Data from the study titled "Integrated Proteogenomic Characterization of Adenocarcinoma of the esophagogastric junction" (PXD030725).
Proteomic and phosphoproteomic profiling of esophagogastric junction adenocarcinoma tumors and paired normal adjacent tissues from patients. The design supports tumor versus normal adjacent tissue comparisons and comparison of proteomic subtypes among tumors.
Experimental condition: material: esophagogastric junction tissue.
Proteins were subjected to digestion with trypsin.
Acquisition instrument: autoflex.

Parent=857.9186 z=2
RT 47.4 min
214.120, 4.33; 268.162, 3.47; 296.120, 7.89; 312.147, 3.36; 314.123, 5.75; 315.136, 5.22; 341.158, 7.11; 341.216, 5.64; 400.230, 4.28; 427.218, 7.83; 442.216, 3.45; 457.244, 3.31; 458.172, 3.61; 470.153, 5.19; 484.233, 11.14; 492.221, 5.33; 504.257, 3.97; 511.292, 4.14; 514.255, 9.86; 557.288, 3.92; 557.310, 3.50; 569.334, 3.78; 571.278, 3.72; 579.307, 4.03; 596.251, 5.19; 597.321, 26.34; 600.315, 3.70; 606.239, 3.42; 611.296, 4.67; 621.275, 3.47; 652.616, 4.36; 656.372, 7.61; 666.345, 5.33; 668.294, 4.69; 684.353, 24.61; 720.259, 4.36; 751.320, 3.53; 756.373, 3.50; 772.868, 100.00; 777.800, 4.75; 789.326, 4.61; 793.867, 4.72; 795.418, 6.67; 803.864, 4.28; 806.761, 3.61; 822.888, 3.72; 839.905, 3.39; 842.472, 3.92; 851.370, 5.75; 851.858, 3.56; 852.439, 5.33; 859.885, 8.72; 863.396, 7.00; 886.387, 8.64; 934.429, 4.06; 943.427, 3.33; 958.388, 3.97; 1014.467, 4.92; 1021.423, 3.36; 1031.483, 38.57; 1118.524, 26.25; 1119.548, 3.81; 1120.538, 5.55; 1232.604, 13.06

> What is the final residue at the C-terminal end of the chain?
Lysine (K).

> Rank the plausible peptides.
GLPSELSPAIEEEESK (very strong, 99%)

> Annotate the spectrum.
268.162 [b3+] | 427.218 [LPSE internal] | 484.233 [b5+] | 492.221 [y4+] | 579.307 [b6-H2O+] | 597.321 [b6+] | 611.296 [PSELSP internal] | 621.275 [y5+] | 666.345 [b7-H2O+] | 684.353 [b7+] | 772.868 [y14++] | 852.439 [b9+] | 863.396 [y7+] | 934.429 [y8+] | 1014.467 [y9-NH3+] | 1031.483 [y9+] | 1118.524 [y10+]

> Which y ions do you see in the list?
y4, y5, y7, y8, y9, y10 and y14.